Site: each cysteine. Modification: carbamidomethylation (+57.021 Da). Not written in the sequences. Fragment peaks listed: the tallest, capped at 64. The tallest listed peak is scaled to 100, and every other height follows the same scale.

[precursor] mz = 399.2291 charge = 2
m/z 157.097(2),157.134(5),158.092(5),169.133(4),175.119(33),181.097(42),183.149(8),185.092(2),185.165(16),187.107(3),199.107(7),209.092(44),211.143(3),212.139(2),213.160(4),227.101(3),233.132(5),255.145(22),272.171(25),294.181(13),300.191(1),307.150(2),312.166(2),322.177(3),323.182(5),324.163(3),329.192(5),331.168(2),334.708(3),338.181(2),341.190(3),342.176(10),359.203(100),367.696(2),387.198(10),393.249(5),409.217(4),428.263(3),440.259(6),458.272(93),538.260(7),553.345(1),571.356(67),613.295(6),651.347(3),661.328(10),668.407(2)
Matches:
#1 EPIVSPR: 0.99
Monoisotopic mass: 796.4443 Da
Bonds covered: 6 of 6
From protein: Tol-Pal system protein TolB (tolB, P50601)
Residues: 199-205
Species: Pseudomonas aeruginosa
Measured neutral mass: 796.444 Da
Fragment matches:
157.10: internal-SP-28
158.09: y1-17
175.12: y1
183.15: internal-PI-28
185.09: internal-SP
185.17: internal-IV-28
187.11: internal-VS
199.11: a2
209.09: b2-18
211.14: internal-PI
213.16: internal-IV
227.10: b2
255.15: y2-17
272.17: y2
300.19: internal-IVS
322.18: b3-18
334.71: y6(2+)
341.19: y3-18
342.18: y3-17
359.20: y3
440.26: y4-18
458.27: y4
553.35: y5-18
571.36: y5
668.41: y6

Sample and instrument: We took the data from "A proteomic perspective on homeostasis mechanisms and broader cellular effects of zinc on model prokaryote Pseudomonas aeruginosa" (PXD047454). The origin of the sample is Pseudomonas aeruginosa PAO1. Recorded for this sample: material: cells; medium: M9 minimal medium; time: 16 h (mid-log phase). Proteolysis was carried out with trypsin. Instrument for these spectra: Q Exactive.